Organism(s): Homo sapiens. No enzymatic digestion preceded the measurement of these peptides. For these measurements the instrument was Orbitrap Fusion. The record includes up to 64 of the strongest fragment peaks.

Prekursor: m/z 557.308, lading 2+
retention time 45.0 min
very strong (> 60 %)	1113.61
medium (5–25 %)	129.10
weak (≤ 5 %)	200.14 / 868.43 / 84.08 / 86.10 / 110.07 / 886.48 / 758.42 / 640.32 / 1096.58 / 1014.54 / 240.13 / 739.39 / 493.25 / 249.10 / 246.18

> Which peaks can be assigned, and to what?
ion	m/z
prec	1113.61
a2	200.14
b7	868.43
immonium K-17	84.08
immonium L/I	86.10
immonium H	110.07
y7	886.48
y6	758.42
b5	640.32
b6	739.39
b4	493.25
y2	246.18

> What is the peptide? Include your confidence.
NIQHFVEKV
ID confidence: almost certain

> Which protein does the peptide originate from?
Protein AF-9 (MLLT3, P42568), residues 43 to 51.

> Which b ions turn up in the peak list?
b4, b5, b6 and b7.

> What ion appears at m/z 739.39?
Peak at m/z 739.39, assigned b6: the first 6 residues (NIQHFV), charge 1+.